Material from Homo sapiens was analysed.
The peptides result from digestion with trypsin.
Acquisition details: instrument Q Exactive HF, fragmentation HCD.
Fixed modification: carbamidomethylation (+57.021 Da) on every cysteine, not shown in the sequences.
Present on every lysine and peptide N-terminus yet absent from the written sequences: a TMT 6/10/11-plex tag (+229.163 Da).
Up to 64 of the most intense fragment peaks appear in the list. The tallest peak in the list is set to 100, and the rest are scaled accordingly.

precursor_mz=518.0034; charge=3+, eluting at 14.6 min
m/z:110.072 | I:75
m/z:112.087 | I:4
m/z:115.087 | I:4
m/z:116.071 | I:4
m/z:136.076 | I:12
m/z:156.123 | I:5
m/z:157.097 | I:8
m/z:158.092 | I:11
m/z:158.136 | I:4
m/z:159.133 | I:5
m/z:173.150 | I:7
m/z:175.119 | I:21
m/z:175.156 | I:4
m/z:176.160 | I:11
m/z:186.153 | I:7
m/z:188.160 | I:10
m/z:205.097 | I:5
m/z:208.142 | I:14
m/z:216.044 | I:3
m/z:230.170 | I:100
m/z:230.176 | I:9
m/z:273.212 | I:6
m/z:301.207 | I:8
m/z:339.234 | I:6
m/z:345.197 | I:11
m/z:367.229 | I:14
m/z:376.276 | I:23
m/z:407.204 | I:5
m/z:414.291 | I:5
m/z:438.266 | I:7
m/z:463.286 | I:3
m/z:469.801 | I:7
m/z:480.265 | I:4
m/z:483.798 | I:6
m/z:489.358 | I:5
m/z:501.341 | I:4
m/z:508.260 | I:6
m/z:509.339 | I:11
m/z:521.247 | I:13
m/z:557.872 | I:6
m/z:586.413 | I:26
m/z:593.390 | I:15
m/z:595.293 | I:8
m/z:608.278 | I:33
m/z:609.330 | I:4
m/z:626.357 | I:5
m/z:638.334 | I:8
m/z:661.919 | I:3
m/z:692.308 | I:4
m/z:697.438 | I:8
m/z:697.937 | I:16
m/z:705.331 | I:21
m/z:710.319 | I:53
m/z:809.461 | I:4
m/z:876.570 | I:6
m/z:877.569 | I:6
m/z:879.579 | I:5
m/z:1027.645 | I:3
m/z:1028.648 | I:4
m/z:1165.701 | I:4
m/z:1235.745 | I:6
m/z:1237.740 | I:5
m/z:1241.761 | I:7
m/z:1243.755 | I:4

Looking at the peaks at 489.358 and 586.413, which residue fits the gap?
The observed gap, 97.055, agrees with the residue mass of proline (P), 97.053.

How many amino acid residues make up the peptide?
The peptide has 8 residues.

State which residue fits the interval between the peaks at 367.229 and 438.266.
Between the peaks lies a gap of 71.037, matching alanine (A), for which the residue mass is 71.037.

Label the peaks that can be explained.
230.170 = cleaved tag | 110.072 = immonium H | 586.413 = y3 | 376.276 = y1 | 593.390 = y7 2+ | 367.229 = b1 | 438.266 = b2 | 557.872 = y6 2+ | 339.234 = a1 | 483.798 = b5 2+ | 489.358 = y2 | 609.330 = b4

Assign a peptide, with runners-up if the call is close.
* HAGNKPIK (very strong)

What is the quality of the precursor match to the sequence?
+1.2 ppm, based on a calculated m/z of 518.0028.

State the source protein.
Zinc finger protein 600 (ZNF600, Q6ZNG1), residues 77 to 84 (shared; other genes: 11).

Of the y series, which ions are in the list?
y1, y2, y3, y6 and y7.